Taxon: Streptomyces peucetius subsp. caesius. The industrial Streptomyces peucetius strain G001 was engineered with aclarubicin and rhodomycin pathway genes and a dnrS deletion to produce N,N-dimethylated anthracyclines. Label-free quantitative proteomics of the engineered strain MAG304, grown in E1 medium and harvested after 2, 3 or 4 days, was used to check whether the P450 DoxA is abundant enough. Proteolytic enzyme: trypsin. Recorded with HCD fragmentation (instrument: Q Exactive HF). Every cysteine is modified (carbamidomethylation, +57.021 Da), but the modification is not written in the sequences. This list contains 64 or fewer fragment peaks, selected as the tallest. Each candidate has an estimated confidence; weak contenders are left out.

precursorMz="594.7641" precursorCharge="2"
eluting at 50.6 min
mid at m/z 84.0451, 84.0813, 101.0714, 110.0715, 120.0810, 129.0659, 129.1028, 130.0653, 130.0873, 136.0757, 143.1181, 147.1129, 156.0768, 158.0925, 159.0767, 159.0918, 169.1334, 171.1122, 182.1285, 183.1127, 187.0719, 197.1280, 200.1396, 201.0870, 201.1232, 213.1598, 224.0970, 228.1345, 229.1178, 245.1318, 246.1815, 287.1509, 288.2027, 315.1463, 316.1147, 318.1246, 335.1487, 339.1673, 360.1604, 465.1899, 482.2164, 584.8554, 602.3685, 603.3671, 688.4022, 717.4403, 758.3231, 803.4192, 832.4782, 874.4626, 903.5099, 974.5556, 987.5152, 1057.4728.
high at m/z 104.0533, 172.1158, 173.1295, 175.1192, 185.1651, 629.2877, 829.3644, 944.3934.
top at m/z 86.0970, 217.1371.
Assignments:
y1 +R 175.1192
y2 +C 335.1487
y3 +F 482.2164
y4 +F 629.2877
y4²⁺ 315.1463
y5 +E 758.3231
y6 +A 829.3644
y7 +D 944.3934
y8 +L 1057.4728
b2 +ML 245.1318
b3 +D 360.1604
y1-NH3 158.0925
y2-NH3 318.1246
y3-NH3 465.1899
a2 217.1371
internal-DA-CO 159.0767
internal-DA 187.0719
internal-AE 201.0870
internal-LD-CO 201.1232
internal-LD 229.1178
internal-DAE 316.1147
imm E-H2O 84.0451
imm L/I 86.0970
imm M 104.0533
imm F 120.0810
Likeliest peptide: MLDAEFFCR
Probability: 99%
Not ruled out: none
Mods: only the fixed ones
Calculated monoisotopic mass: 1187.5104 Da
Precursor error: +2.8 ppm
Explained intensity: 52%
Backbone bonds with an ion: 8 of 8
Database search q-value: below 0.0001
Neutral mass: 1187.514 Da
Stretches of unproven order: none